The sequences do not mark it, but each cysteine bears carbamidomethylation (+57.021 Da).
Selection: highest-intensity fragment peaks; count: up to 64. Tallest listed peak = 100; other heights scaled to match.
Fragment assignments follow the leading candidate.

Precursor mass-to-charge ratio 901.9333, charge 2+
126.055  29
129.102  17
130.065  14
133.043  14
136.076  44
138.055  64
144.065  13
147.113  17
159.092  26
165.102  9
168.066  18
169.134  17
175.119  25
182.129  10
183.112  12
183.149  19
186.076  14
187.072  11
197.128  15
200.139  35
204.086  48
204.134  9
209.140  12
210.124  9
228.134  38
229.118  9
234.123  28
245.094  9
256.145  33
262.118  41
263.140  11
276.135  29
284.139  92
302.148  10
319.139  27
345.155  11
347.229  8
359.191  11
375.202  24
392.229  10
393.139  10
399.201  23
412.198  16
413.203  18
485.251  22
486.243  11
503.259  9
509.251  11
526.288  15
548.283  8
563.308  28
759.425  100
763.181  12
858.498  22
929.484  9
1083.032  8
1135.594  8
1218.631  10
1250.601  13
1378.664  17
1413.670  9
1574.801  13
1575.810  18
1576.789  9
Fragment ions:
- y1, 147.113
- y3, 347.229
- y5, 563.308
- y7, 759.425
- y8, 858.498
- y10, 1135.594
- y12, 1413.670
- b2, 262.118
- b3, 319.139
- y1-H2O, 129.102
- b2-NH3, 245.094
- a2, 234.123
- FGA internal, 276.135
- YDN internal, 393.139
- PVSE internal, 413.203
- PVSEL internal, 526.288
- immonium Y, 136.076
Match: NFGAYDNYVPVSELSK
Match confidence: almost certain
Runners-up: nothing close
PTMs: none
Molecular formula: C82H119N19O27
Calculated mass: 1801.8523 Da
Mass error: -0.1 ppm
Cleavages seen: 9 of 15
Termini: one end was not made by the enzyme
Order taken from the database: N1-F2, Y5-D6, N7-Y8, P10-V11, S12-E13, L14-S15

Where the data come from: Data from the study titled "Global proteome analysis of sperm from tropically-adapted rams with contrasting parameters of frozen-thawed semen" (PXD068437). Sample species: Ovis aries. Sample details: strain: hair sheep. Protein digestion was performed with trypsin. MS used: Q Exactive Plus.